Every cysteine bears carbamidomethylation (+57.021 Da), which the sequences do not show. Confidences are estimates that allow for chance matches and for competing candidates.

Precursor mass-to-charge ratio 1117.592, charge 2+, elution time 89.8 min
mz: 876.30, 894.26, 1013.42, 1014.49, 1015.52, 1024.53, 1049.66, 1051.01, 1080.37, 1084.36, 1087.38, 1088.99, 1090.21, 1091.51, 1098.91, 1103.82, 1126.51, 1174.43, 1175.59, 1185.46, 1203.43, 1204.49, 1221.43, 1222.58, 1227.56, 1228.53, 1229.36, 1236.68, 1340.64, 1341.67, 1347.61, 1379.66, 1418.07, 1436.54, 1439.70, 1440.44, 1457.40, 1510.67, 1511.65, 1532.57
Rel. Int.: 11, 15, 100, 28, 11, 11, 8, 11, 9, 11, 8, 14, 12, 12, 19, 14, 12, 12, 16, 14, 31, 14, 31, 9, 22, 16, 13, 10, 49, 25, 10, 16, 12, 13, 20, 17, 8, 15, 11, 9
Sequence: MSFSN[+0.9840]GVAVLTIPDVQISLGGK - moderate
Neutral mass: 2233.169 Da
Peak annotations:
1013.42 y10
1340.64 y13
1221.43 b12
1203.43 b12-H2O
1014.49 y10 iso1
1341.67 y13 iso1
1227.56 y12
1439.70 y14
1228.53 y12 iso1
894.26 b9
1510.67 y15
1126.51 y11
1511.65 y15 iso1
876.30 b9-H2O
1222.58 b12 iso1
1080.37 a11
1532.57 b15

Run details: Enzyme used for proteolysis: trypsin. Dissociation method: CID. Fragment m/z values are accurate only to about 0.5.